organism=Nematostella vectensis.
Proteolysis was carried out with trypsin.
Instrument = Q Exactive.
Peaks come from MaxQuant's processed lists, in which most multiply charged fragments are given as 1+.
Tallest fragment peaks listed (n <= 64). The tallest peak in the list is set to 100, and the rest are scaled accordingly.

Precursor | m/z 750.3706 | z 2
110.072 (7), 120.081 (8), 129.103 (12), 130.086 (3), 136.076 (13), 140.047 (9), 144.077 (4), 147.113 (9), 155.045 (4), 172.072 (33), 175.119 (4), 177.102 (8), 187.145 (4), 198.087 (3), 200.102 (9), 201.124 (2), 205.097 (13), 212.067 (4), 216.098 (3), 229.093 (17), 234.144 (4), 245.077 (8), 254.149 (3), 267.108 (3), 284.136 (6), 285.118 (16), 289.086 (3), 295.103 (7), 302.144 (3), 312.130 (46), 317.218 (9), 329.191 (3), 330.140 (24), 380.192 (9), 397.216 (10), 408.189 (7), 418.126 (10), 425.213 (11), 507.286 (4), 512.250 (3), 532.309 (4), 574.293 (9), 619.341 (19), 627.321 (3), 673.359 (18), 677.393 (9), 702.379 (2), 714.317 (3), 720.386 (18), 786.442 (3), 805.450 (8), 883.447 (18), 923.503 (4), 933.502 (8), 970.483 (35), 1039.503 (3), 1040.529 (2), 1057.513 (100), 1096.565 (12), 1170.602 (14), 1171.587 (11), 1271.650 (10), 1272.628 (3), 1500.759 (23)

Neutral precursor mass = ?
Neutral mass: 1498.727 Da; formula: (m/z − 1.00728) × 2.

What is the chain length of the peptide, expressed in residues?
It contains 15 residues.

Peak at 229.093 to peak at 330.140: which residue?
The difference is 101.047, which corresponds to threonine (T), residue mass 101.048.

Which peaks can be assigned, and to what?
147.113 y1 +K, 317.218 y3 +GL, 532.309 y5 +SQ, 619.341 y6 +S, 720.386 y7 +T, 883.447 y8 +Y, 970.483 y9 +S, 1057.513 y10 +S, 1170.602 y11 +I, 1271.650 y12 +T, 172.072 b2 +NG, 229.093 b3 +G, 330.140 b4 +T, 129.103 y1-H2O, 130.086 y1-NH3, 702.379 y7-H2O, 1039.503 y10-H2O, 627.321 y12-H2O²⁺, 155.045 b2-NH3, 212.067 b3-NH3, 312.130 b4-H2O, 425.213 b5-H2O, 512.250 b6-H2O, 144.077 a2, 302.144 a4, 198.087 int SQ-H2O, 201.124 int IS, 216.098 int SQ, 136.076 immonium Y

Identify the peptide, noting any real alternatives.
#1 NGGTISSYTSSQGLK, very strong

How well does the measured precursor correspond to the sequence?
The error is +0.2 ppm relative to the theoretical m/z of 750.3705.

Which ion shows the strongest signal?
The peak at m/z 1057.513 belongs to y10, i.e. the last 10 residues (SSYTSSQGLK), charge 1+.